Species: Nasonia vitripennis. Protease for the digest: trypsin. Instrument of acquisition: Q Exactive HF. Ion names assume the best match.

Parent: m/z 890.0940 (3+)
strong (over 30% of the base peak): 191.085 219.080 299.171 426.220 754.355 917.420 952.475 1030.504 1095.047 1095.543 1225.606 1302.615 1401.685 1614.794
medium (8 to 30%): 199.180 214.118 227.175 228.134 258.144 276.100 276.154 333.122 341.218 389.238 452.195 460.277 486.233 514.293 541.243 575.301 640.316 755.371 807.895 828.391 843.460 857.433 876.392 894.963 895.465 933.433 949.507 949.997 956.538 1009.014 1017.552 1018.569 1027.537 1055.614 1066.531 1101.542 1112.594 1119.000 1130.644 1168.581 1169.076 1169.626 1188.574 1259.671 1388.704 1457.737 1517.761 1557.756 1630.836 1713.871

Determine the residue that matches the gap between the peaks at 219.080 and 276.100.
The residue matching the gap of 57.020 is glycine (G), residue mass 57.021.

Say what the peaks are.
y2 +EK at 276.15, y3 +L at 389.24, y4 +A at 460.28, y5 +D at 575.30, y9 at 1017.55, y10 +L at 1130.64, y11 +E at 1259.67, y12 +E at 1388.70, y13 +E at 1517.76, y14 +I at 1630.84, y16 2+ +SA at 894.96, y17 2+ +D at 952.48, y18 2+ +L at 1009.01, y19 2+ +D at 1066.53, y20 2+ +G at 1095.05, y21 2+ +F at 1168.58, y23 2+ +GG at 1225.61, b2 +SM at 219.08, b3 +G at 276.10, b4 +G at 333.12, y2-H2O at 258.14, y22-NH3 2+ at 1188.57, a2 at 191.09, y16 2+ 13C at 895.47, y20 2+ 13C at 1095.54, y21 2+ 13C at 1169.08

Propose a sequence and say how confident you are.
SMGGFGDLDSAIEEELKSQVDALEK, 0.99
Probably co-isolated: IGQFGLGVALVGGVVNSALYNVDGGHR [z=3] - b3 at 299.17, y4 at 426.22, y5 at 541.24, y6 at 640.32, y7 at 754.36, y8 at 917.42, y9 at 1030.50, y10 at 1101.54, y12 at 1302.62, y13 at 1401.69, y16 at 1614.79, y17 at 1713.87